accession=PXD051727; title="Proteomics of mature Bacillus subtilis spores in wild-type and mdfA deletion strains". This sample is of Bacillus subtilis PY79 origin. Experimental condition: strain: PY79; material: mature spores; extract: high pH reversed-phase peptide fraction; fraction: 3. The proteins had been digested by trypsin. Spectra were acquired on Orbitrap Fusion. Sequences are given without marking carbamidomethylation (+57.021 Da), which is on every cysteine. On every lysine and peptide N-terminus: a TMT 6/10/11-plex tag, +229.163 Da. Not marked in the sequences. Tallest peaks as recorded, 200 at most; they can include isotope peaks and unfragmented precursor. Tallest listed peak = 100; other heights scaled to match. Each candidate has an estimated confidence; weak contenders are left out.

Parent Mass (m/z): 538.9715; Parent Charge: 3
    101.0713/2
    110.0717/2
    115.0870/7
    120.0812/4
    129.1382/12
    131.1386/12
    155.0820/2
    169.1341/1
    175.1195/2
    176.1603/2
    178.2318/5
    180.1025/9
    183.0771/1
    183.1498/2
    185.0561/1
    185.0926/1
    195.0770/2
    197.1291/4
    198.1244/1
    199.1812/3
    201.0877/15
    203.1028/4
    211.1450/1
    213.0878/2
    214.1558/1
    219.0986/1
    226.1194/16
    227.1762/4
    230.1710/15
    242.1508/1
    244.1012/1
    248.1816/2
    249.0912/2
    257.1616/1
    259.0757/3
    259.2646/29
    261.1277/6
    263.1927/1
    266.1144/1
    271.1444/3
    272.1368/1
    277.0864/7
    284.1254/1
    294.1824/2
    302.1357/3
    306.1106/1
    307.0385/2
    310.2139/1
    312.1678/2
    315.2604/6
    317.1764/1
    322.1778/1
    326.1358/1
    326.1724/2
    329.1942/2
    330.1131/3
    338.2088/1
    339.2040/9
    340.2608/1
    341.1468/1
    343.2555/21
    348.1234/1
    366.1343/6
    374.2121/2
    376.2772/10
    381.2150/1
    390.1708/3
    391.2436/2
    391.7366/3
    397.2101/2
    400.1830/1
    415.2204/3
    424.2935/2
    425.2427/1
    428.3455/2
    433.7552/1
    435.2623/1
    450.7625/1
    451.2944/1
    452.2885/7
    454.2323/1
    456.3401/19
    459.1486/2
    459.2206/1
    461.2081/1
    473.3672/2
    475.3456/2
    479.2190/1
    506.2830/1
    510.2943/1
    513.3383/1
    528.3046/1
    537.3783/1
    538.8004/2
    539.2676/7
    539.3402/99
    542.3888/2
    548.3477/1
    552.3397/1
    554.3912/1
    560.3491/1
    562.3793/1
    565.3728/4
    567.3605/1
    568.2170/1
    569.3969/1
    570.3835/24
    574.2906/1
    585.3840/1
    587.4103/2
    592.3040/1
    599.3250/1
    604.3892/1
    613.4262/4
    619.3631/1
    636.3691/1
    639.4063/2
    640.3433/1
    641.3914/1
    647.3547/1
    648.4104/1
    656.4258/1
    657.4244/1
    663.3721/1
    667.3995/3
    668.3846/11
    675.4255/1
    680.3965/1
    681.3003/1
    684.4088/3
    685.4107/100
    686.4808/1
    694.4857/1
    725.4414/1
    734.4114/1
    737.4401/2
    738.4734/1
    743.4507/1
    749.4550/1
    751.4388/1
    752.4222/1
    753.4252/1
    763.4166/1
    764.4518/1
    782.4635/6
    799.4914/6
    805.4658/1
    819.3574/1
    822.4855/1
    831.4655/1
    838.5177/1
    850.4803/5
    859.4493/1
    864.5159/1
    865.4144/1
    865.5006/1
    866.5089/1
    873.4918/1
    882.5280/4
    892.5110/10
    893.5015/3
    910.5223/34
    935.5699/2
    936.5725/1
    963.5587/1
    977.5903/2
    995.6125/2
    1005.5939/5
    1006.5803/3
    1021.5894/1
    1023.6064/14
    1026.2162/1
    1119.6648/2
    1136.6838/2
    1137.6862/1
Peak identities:
  101.07 imm. Q
  129.14 tag reporter
  131.14 tag reporter
  185.09 int DP-CO
  198.12 int PQ-CO
  199.18 int LI-CO
  201.09 y2-H2O
  213.09 int DP
  214.16 int QL-CO
  219.10 y2
  226.12 int PQ
  227.18 int LI
  230.17 cleaved tag
  242.15 int QL
  249.09 int M(ox)E-CO
  259.08 int M(ox)E-H2O
  261.13 int LM(ox)
  277.09 int M(ox)E
  302.14 y3-CH4SO
  315.26 a1
  339.20 int PQL
  340.26 int LIL
  341.15 int DPQ
  343.26 b1
  348.12 y3-H2O
  366.13 y3
  374.21 int ILM(ox)
  390.17 int LM(ox)E
  415.22 y4-CH4SO
  428.35 a2
  452.29 int PQLI
  454.23 int DPQL
  456.34 b2
  461.21 y4-H2O
  479.22 y4
  528.30 y5-CH4SO
  542.39 a3
  565.37 int PQLIL
  570.38 b3
  574.29 y5-H2O
  592.30 y5
  641.39 y6-CH4SO
  667.40 b4-H2O
  668.38 b4-NH3
  685.41 b4
  764.45 b5-H2O
  782.46 b5
  882.53 a6
  892.51 b6-H2O
  893.50 b6-NH3
  910.52 b6
  995.61 a7
  1005.59 b7-H2O
  1006.58 b7-NH3
  1023.61 b7
  1119.66 b8-NH3
  1136.68 b8
  1137.69 b8 13C
Putative peptide: LLNDPQLILM(ox)EA
Confidence: secure
Mods: oxidation on M10
Elemental formula: C69[13C]4H124N15[15N]O22S
Calculated mass: 1613.8901 Da
Precursor error: +1.6 ppm
Explained intensity: 58%
Protein: Dihydrolipoyllysine-residue acetyltransferase component of pyruvate dehydrogenase complex (pdhC, P21883)
Species: Bacillus subtilis
Measured neutral mass: 1613.893 Da
Residues the ladder does not order: E11-A12